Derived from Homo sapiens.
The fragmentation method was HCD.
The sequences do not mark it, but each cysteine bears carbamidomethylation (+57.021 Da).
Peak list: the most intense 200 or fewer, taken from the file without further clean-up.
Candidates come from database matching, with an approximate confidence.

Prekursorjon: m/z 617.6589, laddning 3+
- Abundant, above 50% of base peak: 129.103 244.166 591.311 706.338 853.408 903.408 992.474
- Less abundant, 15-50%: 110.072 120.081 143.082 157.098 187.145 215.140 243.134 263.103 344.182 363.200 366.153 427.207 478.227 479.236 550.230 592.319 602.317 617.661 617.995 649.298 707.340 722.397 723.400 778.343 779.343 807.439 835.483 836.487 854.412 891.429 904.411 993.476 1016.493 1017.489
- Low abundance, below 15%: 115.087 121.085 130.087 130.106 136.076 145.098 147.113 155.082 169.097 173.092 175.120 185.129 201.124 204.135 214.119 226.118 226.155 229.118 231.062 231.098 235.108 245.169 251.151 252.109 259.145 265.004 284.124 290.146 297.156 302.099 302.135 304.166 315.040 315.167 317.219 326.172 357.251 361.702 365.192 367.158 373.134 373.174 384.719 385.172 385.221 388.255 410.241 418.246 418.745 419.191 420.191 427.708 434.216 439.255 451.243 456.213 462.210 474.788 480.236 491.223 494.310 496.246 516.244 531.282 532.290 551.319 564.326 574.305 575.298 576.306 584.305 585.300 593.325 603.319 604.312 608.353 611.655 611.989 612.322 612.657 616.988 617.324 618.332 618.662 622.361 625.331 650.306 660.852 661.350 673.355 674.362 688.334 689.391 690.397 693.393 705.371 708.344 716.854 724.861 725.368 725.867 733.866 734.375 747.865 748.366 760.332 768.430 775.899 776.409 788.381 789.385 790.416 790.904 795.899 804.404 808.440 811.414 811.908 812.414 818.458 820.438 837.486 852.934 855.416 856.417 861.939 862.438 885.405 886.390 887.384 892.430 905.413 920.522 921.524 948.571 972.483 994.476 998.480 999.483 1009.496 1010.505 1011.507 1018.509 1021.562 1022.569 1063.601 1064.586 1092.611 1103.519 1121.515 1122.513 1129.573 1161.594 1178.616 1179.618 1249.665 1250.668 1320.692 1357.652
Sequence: KTATEAADDIINNHLPK
Reliability: 0.99
Formula: C79H131N23O28; Calculated monoisotopic mass: 1849.9534 Da; Precursor error: +0.8 ppm; Bond coverage: 16 of 16; From protein: Probable imidazolonepropionase (AMDHD1, Q96NU7); Position in protein: 198-214; Measured neutral mass: 1849.955 Da; Order not shown by the fragments: none
Interpreted peaks: y1 = 147.11 | y2 = 244.17 | y3 = 357.25 | y4 = 494.31 | y5 = 608.35 | y6 = 722.40 | y6++ = 361.70 | y7 = 835.48 | y7++ = 418.25 | y8 = 948.57 | y8++ = 474.79 | y9 = 1063.60 | y10 = 1178.62 | y11 = 1249.67 | y11++ = 625.33 | y12 = 1320.69 | y12++ = 660.85 | y13++ = 725.37 | y14++ = 775.90 | y15++ = 811.41 | y16++ = 861.94 | b5 = 531.28 | b6 = 602.32 | b7 = 673.36 | b8 = 788.38 | b9 = 903.41 | b10 = 1016.49 | b11 = 1129.57 | b13 = 1357.65 | b14++ = 747.87 | b15++ = 804.40 | b16++ = 852.93 | y1-H2O = 129.10 | y1-NH3 = 130.09 | y2-H2O = 226.16 | y6-NH3 = 705.37 | y7-NH3 = 818.46 | y10-NH3 = 1161.59 | y13-NH3++ = 716.85 | b6-H2O = 584.31 | b9-H2O = 885.41 | b9-NH3 = 886.39 | b10-H2O = 998.48 | b15-NH3++ = 795.90 | precursor-H2O+++ = 611.66 | precursor-NH3+++ = 611.99 | precursor+++ = 617.66 | int(ATE-H2O) = 284.12 | int(ADD) = 302.10 | int(ATE) = 302.14 | int(NHL) = 365.19 | int(NNH) = 366.15 | int(AADD) = 373.13 | int(ATEA) = 373.17 | int(INNH) = 479.24 | imm(H) = 110.07 | y1-H2O 13C = 130.11 | y2 13C = 245.17 | int(NNH) 13C = 367.16 | y7++ 13C = 418.75 | int(INNH) 13C = 480.24 | b5 13C = 532.29 | b6 13C = 603.32 | precursor-NH3+++ 13C = 612.32 | precursor-NH3+++ 13C2 = 612.66 | precursor+++ 13C = 618.00 | precursor+++ 13C2 = 618.33 | precursor+++ 13C3 = 618.66 | y12++ 13C = 661.35 | b7 13C = 674.36 | y6 13C = 723.40 | y13++ 13C = 725.87 | b14++ 13C = 748.37 | b8 13C = 789.39 | y7 13C = 836.49 | y7 13C2 = 837.49 | y16++ 13C = 862.44 | b9 13C = 904.41 | b9 13C2 = 905.41 | b10-H2O 13C = 999.48 | b10 13C = 1017.49 | y10 13C = 1179.62 | y11 13C = 1250.67